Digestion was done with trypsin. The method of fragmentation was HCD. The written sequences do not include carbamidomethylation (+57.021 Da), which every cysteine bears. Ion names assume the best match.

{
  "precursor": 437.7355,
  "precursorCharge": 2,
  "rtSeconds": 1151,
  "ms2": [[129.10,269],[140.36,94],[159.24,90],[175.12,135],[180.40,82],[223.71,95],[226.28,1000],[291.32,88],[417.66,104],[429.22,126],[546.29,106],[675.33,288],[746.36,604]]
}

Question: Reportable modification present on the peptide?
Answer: Modifications to report: none.

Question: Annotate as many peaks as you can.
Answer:
| m/z | ion |
|---|---|
| 175.12 | y1 |
| 546.29 | y4 |
| 675.33 | y5 |
| 746.36 | y6 |
| 429.22 | prec-NH3²⁺ |

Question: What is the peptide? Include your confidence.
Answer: KAEELER
Posterior probability: 99%
Other contenders: n/a